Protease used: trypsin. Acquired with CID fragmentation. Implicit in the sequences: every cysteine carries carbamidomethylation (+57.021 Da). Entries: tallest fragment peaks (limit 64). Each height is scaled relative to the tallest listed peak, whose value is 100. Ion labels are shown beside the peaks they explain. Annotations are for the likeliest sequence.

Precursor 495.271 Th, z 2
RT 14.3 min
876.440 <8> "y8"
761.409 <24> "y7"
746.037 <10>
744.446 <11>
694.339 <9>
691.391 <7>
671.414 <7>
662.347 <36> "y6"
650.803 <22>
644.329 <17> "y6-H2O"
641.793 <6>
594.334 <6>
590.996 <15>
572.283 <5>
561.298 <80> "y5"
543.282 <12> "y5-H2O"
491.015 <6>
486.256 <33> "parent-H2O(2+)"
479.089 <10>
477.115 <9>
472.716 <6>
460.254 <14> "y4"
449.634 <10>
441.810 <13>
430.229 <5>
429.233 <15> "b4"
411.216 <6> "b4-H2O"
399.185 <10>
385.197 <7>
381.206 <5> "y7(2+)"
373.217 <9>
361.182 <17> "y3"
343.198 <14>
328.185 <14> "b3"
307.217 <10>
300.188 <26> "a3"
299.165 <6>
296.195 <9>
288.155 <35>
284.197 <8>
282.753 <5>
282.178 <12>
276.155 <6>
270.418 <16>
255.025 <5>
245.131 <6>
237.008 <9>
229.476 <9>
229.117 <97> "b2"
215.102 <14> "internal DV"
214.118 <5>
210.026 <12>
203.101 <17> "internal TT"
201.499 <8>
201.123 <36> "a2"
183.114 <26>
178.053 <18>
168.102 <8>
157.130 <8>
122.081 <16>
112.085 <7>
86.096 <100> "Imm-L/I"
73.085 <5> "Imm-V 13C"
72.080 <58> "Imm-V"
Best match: LDVTTVADR
How sure: strong
Bonds covered: 6 of 8 | Order taken from the database: A7-R9